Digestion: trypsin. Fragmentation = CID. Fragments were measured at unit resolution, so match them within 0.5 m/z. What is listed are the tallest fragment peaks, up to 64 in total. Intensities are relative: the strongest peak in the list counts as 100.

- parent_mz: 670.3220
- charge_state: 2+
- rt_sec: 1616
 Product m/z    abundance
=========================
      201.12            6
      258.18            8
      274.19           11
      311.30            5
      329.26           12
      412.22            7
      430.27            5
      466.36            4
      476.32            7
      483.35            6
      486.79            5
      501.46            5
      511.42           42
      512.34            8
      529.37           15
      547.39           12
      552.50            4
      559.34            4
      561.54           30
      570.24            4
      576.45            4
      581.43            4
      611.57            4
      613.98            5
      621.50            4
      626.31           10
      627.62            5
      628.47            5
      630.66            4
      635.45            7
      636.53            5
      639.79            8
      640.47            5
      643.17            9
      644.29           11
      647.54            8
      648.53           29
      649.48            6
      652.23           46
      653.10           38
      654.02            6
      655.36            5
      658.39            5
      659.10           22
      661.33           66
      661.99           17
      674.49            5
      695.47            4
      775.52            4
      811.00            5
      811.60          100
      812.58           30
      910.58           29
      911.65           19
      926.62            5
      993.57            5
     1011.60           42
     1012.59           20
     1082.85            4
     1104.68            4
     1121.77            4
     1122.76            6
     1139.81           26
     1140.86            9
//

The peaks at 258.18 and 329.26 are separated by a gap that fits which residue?
Delta = 71.08; match: alanine (A) (residue mass 71.04).

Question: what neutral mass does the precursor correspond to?
Evaluating 2 × (m/z − 1.00728) gives 1338.629 Da.

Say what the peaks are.
476.32,y4
547.39,y5
648.53,y6
811.60,y7
910.58,y8
1011.60,y9
1139.81,y11
201.12,b2
258.18,b3
329.26,b4
430.27,b5
529.37,b6
561.54,y11-H2O^2+
311.30,b4-H2O
412.22,b5-H2O
511.42,b6-H2O
674.49,b7-H2O
775.52,b8-H2O
1104.68,b11-H2O
501.46,a6
661.33,prec-H2O^2+
512.34,b6-H2O M+1
649.48,y6 M+1
812.58,y7 M+1
911.65,y8 M+1
1012.59,y9 M+1
1140.86,y11 M+1

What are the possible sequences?
1. AEGATVYTAEEAK (prob. 99%)

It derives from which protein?
Carbamoyl phosphate synthase large chain (carB, A0A1M6BF67, Butyrivibrio fibrisolvens), residues 689 to 701.